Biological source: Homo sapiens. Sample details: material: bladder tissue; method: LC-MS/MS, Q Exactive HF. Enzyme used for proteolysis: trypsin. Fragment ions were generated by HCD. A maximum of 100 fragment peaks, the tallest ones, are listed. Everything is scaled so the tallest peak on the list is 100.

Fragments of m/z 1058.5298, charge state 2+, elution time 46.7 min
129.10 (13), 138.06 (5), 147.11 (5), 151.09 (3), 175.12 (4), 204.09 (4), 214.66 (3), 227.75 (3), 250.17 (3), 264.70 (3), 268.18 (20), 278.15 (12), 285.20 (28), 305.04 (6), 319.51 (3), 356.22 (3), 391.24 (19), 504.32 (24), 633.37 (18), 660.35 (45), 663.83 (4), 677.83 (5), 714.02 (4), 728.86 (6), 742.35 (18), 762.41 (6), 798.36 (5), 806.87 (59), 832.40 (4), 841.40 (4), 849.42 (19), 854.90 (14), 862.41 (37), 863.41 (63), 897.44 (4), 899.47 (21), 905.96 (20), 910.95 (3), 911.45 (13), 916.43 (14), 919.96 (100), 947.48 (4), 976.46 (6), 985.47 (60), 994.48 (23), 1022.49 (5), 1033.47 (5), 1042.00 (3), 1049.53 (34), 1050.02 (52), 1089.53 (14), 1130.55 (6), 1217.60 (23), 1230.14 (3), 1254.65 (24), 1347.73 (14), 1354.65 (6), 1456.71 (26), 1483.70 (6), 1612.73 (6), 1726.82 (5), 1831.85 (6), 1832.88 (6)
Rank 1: KRPYDSDNLQHEELLMK, 99%
Chemical formula: C91H146N26O30S
Error: +1.5 ppm
Intensity explained: 85%
Bonds covered: 13 of 16
Residues whose order the peaks leave open: P3-D5, S6-D7
Assigned peaks: y1 = 147.11, y2 = 278.15, y3 = 391.24, y4 = 504.32, y5 = 633.37, y6 = 762.41, y7 = 899.47, y10 = 1254.65, y12 = 1456.71, y12++ = 728.86, y15 = 1831.85, y15++ = 916.43, y16++ = 994.48, b2 = 285.20, b5 = 660.35, b7 = 862.41, b8 = 976.46, b9 = 1089.53, b10 = 1217.60, b11 = 1354.65, b11++ = 677.83, b12 = 1483.70, b12++ = 742.35, b13 = 1612.73, b13++ = 806.87, b14++ = 863.41, b15++ = 919.96, b16++ = 985.47, y1-H2O = 129.10, b2-NH3 = 268.18, b13-NH3++ = 798.36, b14-NH3++ = 854.90, b15-H2O++ = 910.95, b15-NH3++ = 911.45, prec-H2O++ = 1049.53, prec-NH3++ = 1050.02, int. ELL = 356.22